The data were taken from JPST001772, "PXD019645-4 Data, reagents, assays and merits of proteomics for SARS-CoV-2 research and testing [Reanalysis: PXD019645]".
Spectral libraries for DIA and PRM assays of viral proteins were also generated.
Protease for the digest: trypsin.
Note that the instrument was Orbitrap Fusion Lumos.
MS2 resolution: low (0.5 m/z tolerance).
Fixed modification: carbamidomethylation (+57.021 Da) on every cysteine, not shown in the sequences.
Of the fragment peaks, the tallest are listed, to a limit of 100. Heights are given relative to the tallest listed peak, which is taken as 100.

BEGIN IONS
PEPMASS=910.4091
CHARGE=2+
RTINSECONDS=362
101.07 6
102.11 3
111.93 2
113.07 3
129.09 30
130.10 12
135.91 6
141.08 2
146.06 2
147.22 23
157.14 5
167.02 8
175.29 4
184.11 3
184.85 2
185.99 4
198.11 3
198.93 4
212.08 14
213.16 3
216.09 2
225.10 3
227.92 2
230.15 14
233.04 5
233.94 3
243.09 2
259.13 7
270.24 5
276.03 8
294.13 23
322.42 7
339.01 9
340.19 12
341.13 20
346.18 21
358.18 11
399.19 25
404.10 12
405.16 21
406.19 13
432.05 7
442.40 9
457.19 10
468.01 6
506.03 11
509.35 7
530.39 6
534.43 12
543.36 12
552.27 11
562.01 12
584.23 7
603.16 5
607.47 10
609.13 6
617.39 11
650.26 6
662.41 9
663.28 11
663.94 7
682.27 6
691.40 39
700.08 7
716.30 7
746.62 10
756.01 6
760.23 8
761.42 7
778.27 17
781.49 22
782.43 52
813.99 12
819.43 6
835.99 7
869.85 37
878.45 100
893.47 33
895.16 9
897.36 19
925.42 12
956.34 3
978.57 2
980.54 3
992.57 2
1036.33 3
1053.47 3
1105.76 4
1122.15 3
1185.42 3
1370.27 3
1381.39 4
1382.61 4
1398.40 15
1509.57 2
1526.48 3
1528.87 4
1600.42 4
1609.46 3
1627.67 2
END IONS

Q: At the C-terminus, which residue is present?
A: Lysine, symbol K.

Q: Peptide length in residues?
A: Peptide length = 14 residues.

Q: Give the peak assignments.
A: 147.22 y1 +K | 294.13 y2 +M[Oxidation] | 895.16 y7 | 270.24 b2 +RL | 399.19 b3 +E | 562.01 b4 +Y | 691.40 b5 +E | 778.27 b6 +S | 925.42 b7 +F | 1053.47 b8 +Q | 1398.40 b11 +CGQ | 1526.48 b12 +Q | 276.03 y2-H2O | 404.10 y3-H2O | 405.16 y3-NH3 | 878.45 y7-NH3 | 760.23 b6-H2O | 1036.33 b8-NH3 | 1509.57 b12-NH3 | 534.43 a4 | 663.28 a5 | 897.36 a7 | 1185.42 a9 | 129.09 a1 or y1-H2O | 607.47 y5 or b9++ | 135.91 imm Y

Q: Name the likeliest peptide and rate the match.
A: RLEYESFQCGQQM[Oxidation]K [confident]